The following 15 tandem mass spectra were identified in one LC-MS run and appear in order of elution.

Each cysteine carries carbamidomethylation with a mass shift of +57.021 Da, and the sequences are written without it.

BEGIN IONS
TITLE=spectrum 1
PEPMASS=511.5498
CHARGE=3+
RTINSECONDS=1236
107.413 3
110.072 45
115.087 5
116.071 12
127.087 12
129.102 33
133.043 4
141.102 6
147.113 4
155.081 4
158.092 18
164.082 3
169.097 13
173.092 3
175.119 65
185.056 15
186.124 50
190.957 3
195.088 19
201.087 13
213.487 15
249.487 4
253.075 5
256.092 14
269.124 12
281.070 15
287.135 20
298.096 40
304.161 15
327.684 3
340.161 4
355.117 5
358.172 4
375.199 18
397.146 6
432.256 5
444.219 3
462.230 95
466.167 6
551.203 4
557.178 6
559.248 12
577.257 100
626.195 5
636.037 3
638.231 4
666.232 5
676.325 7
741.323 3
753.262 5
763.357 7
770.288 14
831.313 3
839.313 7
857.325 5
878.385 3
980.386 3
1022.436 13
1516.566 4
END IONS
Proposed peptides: {"NVCHGSDSVDSAER": "confident"}
Marked peaks: y5 577.257, y4 462.230, y1 175.119, a2 186.124, imm(H) 110.072, CH internal 298.096, y2-NH3 287.135, HG internal 195.088, y3 375.199, y1-NH3 158.092, y2 304.161, b7 770.288, AE internal 201.087, y10 1022.436, y5-H2O 559.248, y6 676.325, y7 763.357, b8-H2O 839.313, HGSD internal 397.146, CHG internal 355.117, b7-NH3 753.262, b8 857.325, y3-NH3 358.172, imm(C(cam)) 133.043, b5-NH3 551.203, b6-NH3 638.231, AE-CO internal 173.092, y8 878.385, y4-H2O 444.219

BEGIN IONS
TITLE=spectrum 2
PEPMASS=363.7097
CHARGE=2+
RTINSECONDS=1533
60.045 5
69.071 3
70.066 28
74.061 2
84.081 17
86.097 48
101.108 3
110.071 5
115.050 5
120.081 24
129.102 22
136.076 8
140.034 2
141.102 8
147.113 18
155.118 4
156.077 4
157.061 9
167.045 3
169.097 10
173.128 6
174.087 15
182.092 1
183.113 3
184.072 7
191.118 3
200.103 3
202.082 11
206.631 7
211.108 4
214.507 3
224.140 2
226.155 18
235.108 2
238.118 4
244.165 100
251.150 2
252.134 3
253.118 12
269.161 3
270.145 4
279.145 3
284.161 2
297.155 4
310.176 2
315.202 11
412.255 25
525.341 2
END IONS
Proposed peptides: {"NSIPAPK": "confident"}
Marked peaks: y2 244.165, imm(L/I) 86.097, imm(P) 70.066, y4 412.255, y1-H2O 129.102, y1 147.113, y2-H2O 226.155, imm(K-NH3) 84.081, a2 174.087, b2 202.082, y3 315.202, PA internal 169.097, PA-CO internal 141.102, b2-H2O 184.072, y4²⁺ 206.631, imm(S) 60.045, b3-H2O 297.155, imm(K) 101.108, y5 525.341

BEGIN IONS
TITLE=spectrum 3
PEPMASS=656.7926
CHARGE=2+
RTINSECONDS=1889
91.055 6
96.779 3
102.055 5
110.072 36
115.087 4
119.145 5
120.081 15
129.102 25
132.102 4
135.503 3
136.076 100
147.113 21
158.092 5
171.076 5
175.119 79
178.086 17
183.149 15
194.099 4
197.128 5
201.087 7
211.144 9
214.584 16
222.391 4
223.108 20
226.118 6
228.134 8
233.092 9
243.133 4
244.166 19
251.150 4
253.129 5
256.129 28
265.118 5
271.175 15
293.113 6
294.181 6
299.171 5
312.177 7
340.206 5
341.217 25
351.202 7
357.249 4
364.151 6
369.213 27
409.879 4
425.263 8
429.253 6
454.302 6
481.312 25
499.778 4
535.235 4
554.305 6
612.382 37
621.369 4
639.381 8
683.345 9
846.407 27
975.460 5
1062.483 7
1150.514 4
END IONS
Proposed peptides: {"YSSEYEEIHR": "confident"}
Marked peaks: imm(Y) 136.076, y1 175.119, imm(H) 110.072, y6 846.407, a2 223.108, y5 683.345, b2-H2O 233.092, y3 425.263, y2 312.177, y8 1062.483, y4 554.305, EY internal 293.113, EY-CO internal 265.118, imm(E) 102.055, y7 975.460, y1-NH3 158.092, EI internal 243.133, IH internal 251.150, YEEI internal 535.235

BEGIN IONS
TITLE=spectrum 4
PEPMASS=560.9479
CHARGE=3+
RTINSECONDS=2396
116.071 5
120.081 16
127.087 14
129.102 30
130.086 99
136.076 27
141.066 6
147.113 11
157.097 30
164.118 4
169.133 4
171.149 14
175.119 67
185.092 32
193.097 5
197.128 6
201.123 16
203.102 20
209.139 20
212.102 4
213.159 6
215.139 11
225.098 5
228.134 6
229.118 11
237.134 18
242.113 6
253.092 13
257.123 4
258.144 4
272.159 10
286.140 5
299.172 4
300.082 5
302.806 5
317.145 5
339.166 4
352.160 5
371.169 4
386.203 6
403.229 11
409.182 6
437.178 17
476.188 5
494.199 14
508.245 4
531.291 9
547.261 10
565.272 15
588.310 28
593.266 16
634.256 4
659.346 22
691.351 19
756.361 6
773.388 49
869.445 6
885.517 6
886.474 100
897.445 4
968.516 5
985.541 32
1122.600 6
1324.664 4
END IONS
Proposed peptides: {"TTGPSDHVLNAGQIDR": "confident"}
Marked peaks: y8 886.474, y1 175.119, y7 773.388, b2-H2O 185.092, y9 985.541, y5 588.310, y6 659.346, HV-CO internal 209.139, b2 203.102, HV internal 237.134, PSDH internal 437.178, ID-CO internal 201.123, DH internal 253.092, y3 403.229, ID internal 229.118, b11²⁺ 547.261, y4 531.291, VL internal 213.159, y7-NH3 756.361, b3-H2O 242.113, y10 1122.600, LN internal 228.134, y8-NH3 869.445, y3-NH3 386.203, DHV internal 352.160, y9-NH3 968.516, DH-CO internal 225.098, y12 1324.664, AGQ internal 257.123, NAGQ internal 371.169, b4-H2O 339.166, LNA internal 299.172

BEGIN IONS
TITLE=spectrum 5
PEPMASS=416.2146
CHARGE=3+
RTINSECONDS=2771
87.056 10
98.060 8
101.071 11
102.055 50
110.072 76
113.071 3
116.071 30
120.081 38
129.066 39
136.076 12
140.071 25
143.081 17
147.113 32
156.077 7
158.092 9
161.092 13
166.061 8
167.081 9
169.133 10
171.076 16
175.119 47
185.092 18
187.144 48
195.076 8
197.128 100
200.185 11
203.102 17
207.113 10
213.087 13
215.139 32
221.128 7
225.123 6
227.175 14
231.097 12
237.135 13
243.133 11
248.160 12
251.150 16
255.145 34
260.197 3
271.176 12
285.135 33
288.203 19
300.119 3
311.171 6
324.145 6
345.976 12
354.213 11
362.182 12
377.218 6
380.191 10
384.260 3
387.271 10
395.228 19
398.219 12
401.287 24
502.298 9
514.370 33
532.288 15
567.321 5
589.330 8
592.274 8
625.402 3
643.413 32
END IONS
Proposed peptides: {"EIETEIHFTK": "confident"}
Marked peaks: imm(H) 110.072, a1 102.055, imm(F) 120.081, a2 215.139, y1 147.113, y2-NH3²⁺ 116.071, y3 395.228, y4 532.288, y2 248.160, IHF internal 398.219, EIH-H2O internal 362.182, b2 243.133, EIH internal 380.191, b2-H2O 225.123, y3-H2O 377.218

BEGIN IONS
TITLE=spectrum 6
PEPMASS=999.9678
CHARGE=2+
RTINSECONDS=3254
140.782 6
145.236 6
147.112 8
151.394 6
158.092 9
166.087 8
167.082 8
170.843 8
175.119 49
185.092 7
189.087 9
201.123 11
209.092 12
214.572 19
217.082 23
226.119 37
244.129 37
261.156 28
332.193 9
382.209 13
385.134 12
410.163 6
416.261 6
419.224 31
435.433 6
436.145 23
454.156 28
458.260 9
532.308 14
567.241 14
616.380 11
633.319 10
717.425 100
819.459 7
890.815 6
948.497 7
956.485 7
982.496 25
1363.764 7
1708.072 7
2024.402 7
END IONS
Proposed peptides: {"SEDKNDNTFESSLLSANK": "fairly confident"}
Marked peaks: y2-NH3 244.129, y4 419.224, y2 261.156, b2 217.082, y5 532.308, a2 189.087, y3 332.193, y1 147.112, y8 819.459, y9 948.497

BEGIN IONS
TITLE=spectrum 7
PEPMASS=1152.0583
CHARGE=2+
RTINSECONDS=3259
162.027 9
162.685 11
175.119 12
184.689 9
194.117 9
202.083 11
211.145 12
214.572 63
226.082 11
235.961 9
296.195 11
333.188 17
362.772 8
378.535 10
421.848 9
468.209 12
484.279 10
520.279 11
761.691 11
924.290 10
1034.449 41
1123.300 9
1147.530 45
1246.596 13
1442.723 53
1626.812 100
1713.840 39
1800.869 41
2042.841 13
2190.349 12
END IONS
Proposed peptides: {"STSNLSSPSPVVLSNNEQESAR": "fairly confident"}
Marked peaks: y15 1626.812, y13 1442.723, y10 1147.530, y17 1800.869, y9 1034.449, b17 1713.840, y3 333.188, y11 1246.596, y1 175.119, PVV internal 296.195, SN internal 202.083

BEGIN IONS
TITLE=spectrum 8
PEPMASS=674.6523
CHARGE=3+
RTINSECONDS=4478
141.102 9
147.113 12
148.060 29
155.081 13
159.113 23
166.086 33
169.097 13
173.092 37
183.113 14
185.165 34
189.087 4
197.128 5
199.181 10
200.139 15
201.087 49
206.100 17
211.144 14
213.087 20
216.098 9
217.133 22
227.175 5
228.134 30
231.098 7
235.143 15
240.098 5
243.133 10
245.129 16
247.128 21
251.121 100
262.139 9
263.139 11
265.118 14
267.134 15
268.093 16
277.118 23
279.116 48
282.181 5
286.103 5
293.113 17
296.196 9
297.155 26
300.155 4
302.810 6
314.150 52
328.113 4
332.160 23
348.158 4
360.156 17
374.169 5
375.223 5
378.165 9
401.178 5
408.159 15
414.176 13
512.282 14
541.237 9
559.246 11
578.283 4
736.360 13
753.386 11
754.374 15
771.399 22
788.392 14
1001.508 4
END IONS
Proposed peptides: {"AEVYESEVNNVFEHLDK": "fairly confident"}
Marked peaks: b2 201.087, a2 173.092, y4 512.282, y6 788.392, y1 147.113, y2 262.139, y3 375.223, y8 1001.508, b3 300.155

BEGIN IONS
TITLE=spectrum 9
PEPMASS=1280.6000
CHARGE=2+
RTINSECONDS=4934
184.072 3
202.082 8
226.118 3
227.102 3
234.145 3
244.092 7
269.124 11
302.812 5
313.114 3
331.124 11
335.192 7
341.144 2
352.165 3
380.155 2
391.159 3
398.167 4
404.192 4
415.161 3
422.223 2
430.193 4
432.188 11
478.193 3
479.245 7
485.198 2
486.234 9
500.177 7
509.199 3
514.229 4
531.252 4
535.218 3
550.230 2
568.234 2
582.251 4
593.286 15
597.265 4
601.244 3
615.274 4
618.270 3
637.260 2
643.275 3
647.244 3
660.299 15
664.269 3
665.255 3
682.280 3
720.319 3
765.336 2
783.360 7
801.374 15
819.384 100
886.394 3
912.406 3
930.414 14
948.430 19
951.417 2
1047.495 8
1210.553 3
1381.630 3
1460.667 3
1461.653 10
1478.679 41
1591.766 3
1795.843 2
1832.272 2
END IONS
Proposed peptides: {"STVSNEFGFIPGNYVEPENGSTSK": "confident"}
Marked peaks: y8 819.384, y14 1478.679, y9 948.430, y6 593.286, y8-H2O 801.374, PGNYVE internal 660.299, y9-H2O 930.414, PGN internal 269.124, SNE internal 331.124, PGNY internal 432.188, y14-NH3 1461.653, y10 1047.495, SN internal 202.082, y5 479.245, NE internal 244.092, y3 335.192, PGNYV internal 531.252, VSNE internal 430.193, PENG internal 398.167, b6 618.270, SNE-H2O internal 313.114, y14-H2O 1460.667, b6-NH3 601.244, NEF internal 391.159, FGF internal 352.165, y2 234.145, EP internal 227.102, y11 1210.553, y15 1591.766, SN-H2O internal 184.072, y13 1381.630, SNEF internal 478.193, PEN internal 341.144, b7 765.336, PENGS internal 485.198, y4 422.223, b9-H2O 951.417, y17 1795.843

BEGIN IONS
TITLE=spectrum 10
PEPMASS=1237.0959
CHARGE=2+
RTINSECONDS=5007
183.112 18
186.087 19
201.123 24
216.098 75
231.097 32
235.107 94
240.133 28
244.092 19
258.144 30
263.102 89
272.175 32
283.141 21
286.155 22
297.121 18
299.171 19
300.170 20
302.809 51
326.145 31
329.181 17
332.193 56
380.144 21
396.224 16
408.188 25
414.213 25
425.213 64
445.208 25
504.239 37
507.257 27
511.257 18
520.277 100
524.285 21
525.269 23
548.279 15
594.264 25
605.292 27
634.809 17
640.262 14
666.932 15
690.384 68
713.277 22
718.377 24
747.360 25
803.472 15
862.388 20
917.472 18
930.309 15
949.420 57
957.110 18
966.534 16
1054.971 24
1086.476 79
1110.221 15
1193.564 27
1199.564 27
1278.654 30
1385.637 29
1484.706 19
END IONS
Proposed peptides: {"DFVTEGQLVVADIHSDGSVGDGQK": "fairly confident"}
Marked peaks: a2 235.107, b2 263.102, y11 1086.476, y10 949.420, y3 332.193, y5 504.239, y2-NH3 258.144, y14 1385.637, y12 1199.564, b4-H2O 445.208, y8 747.360, y9 862.388, GQL internal 299.171, y15 1484.706

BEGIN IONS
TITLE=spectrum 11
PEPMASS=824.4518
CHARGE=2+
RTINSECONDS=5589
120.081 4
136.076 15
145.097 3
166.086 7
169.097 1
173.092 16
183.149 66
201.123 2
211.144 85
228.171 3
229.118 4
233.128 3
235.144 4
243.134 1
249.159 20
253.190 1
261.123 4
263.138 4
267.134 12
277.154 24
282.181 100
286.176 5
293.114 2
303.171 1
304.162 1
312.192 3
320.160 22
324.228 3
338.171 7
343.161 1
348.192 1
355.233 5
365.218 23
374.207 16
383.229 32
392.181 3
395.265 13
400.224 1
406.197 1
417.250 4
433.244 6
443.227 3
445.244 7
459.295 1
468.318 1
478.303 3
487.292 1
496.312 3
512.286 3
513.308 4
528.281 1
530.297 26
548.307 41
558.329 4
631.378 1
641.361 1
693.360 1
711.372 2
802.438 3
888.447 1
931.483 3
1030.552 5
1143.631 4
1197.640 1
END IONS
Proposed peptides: {"VYEIIVESVVNEVR": "fairly confident"}
Marked peaks: imm(Y) 136.076, y9 1030.552, b2 263.138, y10 1143.631, a2 235.144, b3 392.181, y8 931.483, y7 802.438

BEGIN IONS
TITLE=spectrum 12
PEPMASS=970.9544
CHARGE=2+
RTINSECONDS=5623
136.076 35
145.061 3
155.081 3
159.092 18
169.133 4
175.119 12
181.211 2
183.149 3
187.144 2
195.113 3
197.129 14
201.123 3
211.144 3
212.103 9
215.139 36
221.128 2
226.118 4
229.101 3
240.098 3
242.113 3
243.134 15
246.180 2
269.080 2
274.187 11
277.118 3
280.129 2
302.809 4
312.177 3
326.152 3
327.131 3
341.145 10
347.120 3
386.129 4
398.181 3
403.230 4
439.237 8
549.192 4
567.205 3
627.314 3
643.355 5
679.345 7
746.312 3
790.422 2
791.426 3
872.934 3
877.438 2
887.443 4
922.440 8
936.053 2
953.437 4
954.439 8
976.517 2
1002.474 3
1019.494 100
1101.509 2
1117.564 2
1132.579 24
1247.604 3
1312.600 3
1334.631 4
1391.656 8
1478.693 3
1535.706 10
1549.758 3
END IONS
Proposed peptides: {"ELYGSGSDIPGWFEEVR": "confident"}
Marked peaks: y8 1019.494, a2 215.139, imm(Y) 136.076, y9 1132.579, imm(W) 159.092, b2 243.134, y1 175.119, y2 274.187, y14 1535.706, y12 1391.656, y7 922.440, y5 679.345, y3 403.230, y11 1334.631, GS internal 145.061, y10 1247.604, IP-CO internal 183.149, PGWFEE internal 746.312, SGSD internal 347.120, IP internal 211.144, FE internal 277.118, y13 1478.693, y8-NH3 1002.474, PG internal 155.081

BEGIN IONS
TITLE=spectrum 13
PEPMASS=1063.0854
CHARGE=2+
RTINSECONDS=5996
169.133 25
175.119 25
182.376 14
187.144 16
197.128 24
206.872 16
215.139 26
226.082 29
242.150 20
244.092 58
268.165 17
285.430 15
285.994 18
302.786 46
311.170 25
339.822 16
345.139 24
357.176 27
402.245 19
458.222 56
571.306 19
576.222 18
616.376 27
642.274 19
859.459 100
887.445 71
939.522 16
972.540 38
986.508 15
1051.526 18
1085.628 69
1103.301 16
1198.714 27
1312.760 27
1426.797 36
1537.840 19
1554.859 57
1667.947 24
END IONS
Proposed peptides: {"LTNEIQNNLLINELTNLR": "confident"}
Marked peaks: y7 859.459, y9 1085.628, NE internal 244.092, y13 1554.859, b4 458.222, y8 972.540, y12 1426.797, NE-H2O internal 226.082, NEI internal 357.176, y10 1198.714, y5 616.376, y11 1312.760, b2 215.139, y1 175.119, b3-H2O 311.170, TNE internal 345.139, b2-H2O 197.128, y14 1667.947, IQ internal 242.150, y3 402.245, b5 571.306, y13-NH3 1537.840, a2 187.144

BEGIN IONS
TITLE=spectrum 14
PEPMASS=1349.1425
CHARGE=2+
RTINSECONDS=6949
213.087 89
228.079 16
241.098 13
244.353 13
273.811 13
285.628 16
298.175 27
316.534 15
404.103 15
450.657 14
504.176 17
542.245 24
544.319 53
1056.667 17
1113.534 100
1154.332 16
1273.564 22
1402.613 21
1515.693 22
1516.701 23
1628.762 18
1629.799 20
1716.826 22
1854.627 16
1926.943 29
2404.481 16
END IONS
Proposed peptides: {"ETPDITDPLSLLECPPMEDQLQR": "fairly confident"}
Marked peaks: y9 1113.534, b2-H2O 213.087, y4 544.319, PLS internal 298.175, PDITD internal 542.245, y12 iso1 1516.701, y10 1273.564, y12 1515.693, y11 1402.613, y13 1628.762, MEDQ internal 504.176

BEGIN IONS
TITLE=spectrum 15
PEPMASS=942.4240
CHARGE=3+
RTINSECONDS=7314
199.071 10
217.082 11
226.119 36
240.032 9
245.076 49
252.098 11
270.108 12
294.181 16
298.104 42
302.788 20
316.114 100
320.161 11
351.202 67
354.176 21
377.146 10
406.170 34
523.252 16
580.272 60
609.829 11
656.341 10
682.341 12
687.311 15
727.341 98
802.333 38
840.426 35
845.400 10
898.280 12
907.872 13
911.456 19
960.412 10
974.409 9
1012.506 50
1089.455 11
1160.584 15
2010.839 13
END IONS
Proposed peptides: {"EDAVPQQGFEDASEYFTAIFGGDGFK": "fairly confident"}
Marked peaks: b3 316.114, y7 727.341, y3 351.202, y6 580.272, y10 1012.506, b2 245.076, b3-H2O 298.104, PQ internal 226.119, y8 840.426, PQQ internal 354.176, y9 911.456, y5 523.252, y2 294.181, PQQGFE internal 687.311, a2 217.082, FTA internal 320.161, FGGD internal 377.146

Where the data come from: The sample was taken from Saccharomyces cerevisiae. Sample details: medium: YPD. The proteins had been digested by trypsin. The data come from Q Exactive HF.